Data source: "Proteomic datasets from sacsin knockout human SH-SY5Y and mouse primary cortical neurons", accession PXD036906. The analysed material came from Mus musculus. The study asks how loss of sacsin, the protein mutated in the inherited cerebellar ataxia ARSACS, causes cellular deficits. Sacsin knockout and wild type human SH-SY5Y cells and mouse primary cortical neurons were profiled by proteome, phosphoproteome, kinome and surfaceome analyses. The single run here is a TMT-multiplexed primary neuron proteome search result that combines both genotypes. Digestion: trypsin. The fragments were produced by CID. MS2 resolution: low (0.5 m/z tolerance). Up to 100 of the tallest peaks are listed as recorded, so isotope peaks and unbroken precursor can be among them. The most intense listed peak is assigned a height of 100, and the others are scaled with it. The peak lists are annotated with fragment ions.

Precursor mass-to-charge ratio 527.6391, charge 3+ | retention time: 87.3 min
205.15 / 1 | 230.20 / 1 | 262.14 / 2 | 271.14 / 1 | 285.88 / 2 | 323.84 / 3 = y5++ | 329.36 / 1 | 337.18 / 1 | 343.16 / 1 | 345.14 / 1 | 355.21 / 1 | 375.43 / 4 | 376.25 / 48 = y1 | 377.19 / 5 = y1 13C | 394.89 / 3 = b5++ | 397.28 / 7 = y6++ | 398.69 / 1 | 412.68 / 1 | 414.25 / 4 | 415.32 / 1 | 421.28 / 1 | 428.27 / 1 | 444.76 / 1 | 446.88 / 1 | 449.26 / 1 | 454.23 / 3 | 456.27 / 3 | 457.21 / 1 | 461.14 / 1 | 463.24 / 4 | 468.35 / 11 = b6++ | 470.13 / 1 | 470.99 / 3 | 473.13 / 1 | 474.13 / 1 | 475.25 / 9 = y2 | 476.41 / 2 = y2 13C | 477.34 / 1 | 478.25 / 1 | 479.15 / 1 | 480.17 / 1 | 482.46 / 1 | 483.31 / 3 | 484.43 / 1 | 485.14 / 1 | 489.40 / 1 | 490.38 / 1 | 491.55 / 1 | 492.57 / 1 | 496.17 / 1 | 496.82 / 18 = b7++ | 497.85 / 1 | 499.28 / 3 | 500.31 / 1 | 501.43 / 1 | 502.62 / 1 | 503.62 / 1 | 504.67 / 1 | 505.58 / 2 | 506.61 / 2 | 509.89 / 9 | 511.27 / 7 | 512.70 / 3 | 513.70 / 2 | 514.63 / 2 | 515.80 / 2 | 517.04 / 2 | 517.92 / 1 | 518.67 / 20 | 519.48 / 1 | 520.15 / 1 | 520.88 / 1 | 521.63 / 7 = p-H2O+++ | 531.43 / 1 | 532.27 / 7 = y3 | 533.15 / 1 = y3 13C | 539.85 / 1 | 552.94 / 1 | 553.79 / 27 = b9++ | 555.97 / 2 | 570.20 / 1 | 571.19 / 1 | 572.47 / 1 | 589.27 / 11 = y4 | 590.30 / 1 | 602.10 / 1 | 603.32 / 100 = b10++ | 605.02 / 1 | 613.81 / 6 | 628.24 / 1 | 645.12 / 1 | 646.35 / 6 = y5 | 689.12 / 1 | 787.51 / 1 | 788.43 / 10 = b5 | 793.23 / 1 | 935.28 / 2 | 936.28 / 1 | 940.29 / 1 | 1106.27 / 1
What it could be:
* [+229.1629]-MWAAVFGGGVK[+229.1629] | almost certain
PTMs: a TMT 6/10/11-plex tag on the N-terminus and a TMT 6/10/11-plex tag on K11 | Molecular formula: C69[13C]8H119N15[15N]2O16S | Calculated monoisotopic mass: 1579.8951 Da | Share of listed intensity explained: 66% | Backbone bonds with an ion: 6 of 10 | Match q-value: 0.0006 | Protein match: DmX-like protein 2 (Dmxl2, Q8BPN8) | Residues: 2375-2385 | Neutral mass: 1579.895 Da | Stretches of unproven order: M1-V5